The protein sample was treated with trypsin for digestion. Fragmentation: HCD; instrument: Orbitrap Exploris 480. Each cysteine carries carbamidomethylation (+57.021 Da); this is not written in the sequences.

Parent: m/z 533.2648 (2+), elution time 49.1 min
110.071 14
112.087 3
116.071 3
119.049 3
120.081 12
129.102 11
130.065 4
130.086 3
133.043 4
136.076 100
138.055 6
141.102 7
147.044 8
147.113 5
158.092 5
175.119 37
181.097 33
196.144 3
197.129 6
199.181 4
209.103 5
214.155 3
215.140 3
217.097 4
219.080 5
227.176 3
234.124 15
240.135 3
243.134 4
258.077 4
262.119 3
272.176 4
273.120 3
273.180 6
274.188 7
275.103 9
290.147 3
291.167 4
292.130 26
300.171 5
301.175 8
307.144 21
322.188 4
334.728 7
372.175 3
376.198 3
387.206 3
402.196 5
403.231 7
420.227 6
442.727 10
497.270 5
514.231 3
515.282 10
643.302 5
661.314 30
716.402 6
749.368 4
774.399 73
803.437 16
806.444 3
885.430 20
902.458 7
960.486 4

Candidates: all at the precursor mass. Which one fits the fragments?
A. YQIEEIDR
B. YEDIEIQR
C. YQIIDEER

The answer is A.

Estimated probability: 99%
Ions assigned: 136.076 is immonium Y | 774.399 is y6 | 175.119 is y1 | 661.314 is y5 | 292.130 is b2 | 885.430 is y7-NH3 | 442.727 is y7-H2O++ | 275.103 is b2-NH3 | 902.458 is y7 | 403.231 is y3 | 158.092 is y1-NH3 | 643.302 is y5-H2O | 243.134 is int IE | 387.206 is b3-H2O | 372.175 is int IEE | 112.087 is immonium R-NH3 | 215.140 is int IE-CO | 273.120 is y2-NH3 | 290.147 is y2